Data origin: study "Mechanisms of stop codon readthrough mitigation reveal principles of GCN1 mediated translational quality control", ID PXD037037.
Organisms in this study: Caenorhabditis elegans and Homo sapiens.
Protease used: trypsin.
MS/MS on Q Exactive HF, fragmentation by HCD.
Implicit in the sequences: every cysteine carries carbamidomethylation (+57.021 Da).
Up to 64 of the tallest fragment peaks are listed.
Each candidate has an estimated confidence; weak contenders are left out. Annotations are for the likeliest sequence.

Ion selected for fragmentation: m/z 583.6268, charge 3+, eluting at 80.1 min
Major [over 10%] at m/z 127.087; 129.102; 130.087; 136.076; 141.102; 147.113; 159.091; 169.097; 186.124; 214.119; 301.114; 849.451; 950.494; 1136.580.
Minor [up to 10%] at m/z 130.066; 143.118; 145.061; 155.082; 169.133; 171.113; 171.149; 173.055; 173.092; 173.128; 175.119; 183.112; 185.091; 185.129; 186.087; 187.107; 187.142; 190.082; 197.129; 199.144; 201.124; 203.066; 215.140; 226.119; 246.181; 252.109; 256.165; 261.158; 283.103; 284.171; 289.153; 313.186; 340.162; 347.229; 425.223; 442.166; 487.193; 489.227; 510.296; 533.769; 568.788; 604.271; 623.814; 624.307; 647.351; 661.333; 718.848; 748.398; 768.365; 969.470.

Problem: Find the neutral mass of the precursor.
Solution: The m/z less the proton mass (1.00728), all multiplied by 3, is 1747.859 Da.

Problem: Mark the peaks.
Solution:
y1: 147.113
y2: 246.181
y3: 347.229
y4: 510.296
y5: 647.351
y6: 748.398
y7: 849.451
y7^2: 425.223
y8: 950.494
y9: 1136.580
y9^2: 568.788
y11^2: 661.333
y12^2: 718.848
y13^2: 768.365
b2: 214.119
b3: 313.186
y1-18: 129.102
y1-17: 130.087
y10-18^2: 623.814
y10-17^2: 624.307
a2: 186.124
internal N[+0.9840]G-28: 145.061
internal VV-28: 171.149
internal N[+0.9840]G: 173.055
internal TV-28: 173.128
internal TV-18: 183.112
internal GQ: 186.087
internal VV: 199.144
internal TV: 201.124
internal N[+0.9840]GQ: 301.114
internal TTH: 340.162
internal N[+0.9840]GQW: 487.193
imm(Y): 136.076
imm(W): 159.091

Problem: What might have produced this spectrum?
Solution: NVVN[+0.9840]GQWTTTHYTVK
ID confidence: secure
Other contenders: none found

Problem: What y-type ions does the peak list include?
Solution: y1, y2, y3, y4, y5, y6, y7, y8, y9, y11, y12 and y13.

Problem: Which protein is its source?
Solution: Electron transfer flavoprotein-ubiquinone oxidoreductase, mitochondrial (let-721, Q11190, Caenorhabditis elegans), residues 17 to 31.